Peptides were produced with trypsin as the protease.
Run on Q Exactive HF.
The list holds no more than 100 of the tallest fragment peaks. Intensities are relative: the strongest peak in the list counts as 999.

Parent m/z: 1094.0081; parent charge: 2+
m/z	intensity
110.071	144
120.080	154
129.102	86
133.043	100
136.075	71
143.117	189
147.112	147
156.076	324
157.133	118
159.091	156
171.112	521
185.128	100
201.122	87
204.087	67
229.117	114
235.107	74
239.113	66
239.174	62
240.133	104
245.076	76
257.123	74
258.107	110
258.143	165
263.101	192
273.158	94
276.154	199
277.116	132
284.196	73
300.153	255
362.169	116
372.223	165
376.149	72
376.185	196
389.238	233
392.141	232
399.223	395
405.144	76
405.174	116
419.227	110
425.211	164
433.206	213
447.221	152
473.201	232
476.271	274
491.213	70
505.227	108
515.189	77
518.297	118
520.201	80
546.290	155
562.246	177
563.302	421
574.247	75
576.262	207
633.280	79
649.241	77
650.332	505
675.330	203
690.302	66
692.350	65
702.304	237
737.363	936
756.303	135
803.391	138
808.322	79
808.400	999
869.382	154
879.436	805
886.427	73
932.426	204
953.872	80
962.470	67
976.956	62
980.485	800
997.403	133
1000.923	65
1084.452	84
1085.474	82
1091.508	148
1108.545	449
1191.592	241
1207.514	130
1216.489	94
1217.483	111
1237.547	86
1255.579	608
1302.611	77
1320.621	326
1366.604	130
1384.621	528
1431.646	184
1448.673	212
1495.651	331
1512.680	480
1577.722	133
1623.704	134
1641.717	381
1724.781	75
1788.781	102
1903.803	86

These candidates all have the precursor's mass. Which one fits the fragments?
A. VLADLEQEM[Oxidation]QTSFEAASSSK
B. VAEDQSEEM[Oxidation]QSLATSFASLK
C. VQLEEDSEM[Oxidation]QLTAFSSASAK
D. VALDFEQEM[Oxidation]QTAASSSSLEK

Choice D, VALDFEQEM[Oxidation]QTAASSSSLEK.

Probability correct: 0.99
Annotation: 120.080 [imm. F]; 129.102 [y1-H2O]; 143.117 [a2]; 147.112 [y1]; 157.133 [internal AL-CO]; 171.112 [b2]; 185.128 [internal AL]; 201.122 [internal SL]; 229.117 [internal LD]; 235.107 [internal DF-CO]; 258.107 [internal EQ]; 258.143 [y2-H2O]; 263.101 [internal DF]; 276.154 [y2]; 277.116 [internal FE]; 284.196 [b3]; 300.153 [internal ALD]; 376.185 [internal LDF]; 389.238 [y3]; 392.141 [internal DFE]; 399.223 [b4]; 405.144 [internal QEM[Oxidation]]; 405.174 [internal FEQ]; 447.221 [internal ALDF]; 476.271 [y4]; 505.227 [internal LDFE]; 518.297 [a5]; 520.201 [internal DFEQ]; 546.290 [b5]; 563.302 [y5]; 650.332 [y6]; 675.330 [b6]; 737.363 [y7]; 803.391 [b7]; 808.400 [y8]; 879.436 [y9]; 932.426 [b8]; 962.470 [y10-H2O]; 980.485 [y10]; 1091.508 [y11-NH3]; 1108.545 [y11]; 1207.514 [b10]; 1255.579 [y12]; 1320.621 [y13-CH4SO]; 1366.604 [y13-H2O]; 1384.621 [y13]; 1448.673 [y14-CH4SO]; 1495.651 [y14-NH3]; 1512.680 [y14]; 1577.722 [y15-CH4SO]; 1623.704 [y15-H2O]; 1641.717 [y15]; 1724.781 [y16-CH4SO]; 1788.781 [y16]; 1903.803 [y17]